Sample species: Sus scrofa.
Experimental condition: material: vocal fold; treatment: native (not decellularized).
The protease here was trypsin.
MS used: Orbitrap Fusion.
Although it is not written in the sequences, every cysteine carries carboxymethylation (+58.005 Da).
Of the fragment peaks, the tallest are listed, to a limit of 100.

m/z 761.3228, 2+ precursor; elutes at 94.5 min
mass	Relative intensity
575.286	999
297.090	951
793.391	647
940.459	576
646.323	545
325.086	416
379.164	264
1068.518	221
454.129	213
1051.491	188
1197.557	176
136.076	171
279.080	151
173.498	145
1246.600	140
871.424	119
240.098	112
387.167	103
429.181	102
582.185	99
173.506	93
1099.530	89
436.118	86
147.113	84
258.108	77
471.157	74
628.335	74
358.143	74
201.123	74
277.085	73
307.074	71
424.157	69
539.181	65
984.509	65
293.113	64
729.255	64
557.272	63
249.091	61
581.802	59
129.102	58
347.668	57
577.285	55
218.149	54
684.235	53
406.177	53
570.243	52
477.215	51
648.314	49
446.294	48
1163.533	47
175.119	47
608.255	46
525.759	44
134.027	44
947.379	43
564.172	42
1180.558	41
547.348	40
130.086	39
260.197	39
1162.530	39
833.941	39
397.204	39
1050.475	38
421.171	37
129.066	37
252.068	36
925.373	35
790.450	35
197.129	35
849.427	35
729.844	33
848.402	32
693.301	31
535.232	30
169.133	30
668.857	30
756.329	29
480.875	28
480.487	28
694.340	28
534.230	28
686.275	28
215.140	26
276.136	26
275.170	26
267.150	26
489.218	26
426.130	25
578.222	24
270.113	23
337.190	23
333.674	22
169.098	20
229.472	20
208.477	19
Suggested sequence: CYEQFFAPVCAK
ID confidence: 99%
Modified residues: only the fixed ones
Elemental formula: C69H96N14O21S2
Mass error: -0.4 ppm
Backbone bonds with an ion: 9 of 11
Measured neutral mass: 1520.631 Da
Residues whose order the peaks leave open: C1-Y2, P8-V9
Fragment assignments:
- 575.286: y5
- 297.090: a2
- 793.391: y7
- 940.459: y8
- 646.323: y6
- 325.086: b2
- 379.164: y3
- 1068.518: y9
- 454.129: b3
- 1051.491: y9-NH3
- 1197.557: y10
- 136.076: imm Y
- 240.098: internal-EQ-H2O
- 429.181: internal-APVC
- 582.185: b4
- 436.118: b3-H2O
- 147.113: y1
- 258.108: internal-EQ
- 358.143: internal-PVC
- 201.123: y2-NH3
- 307.074: b2-H2O
- 293.113: internal-YE
- 729.255: b5
- 129.102: y1-H2O
- 218.149: y2
- 134.027: a1
- 564.172: b4-H2O
- 130.086: y1-NH3
- 397.204: y7++
- 421.171: internal-YEQ
- 197.129: internal-PV
- 169.133: internal-PV-CO
- 276.136: internal-QF
- 426.130: a3
- 169.098: internal-AP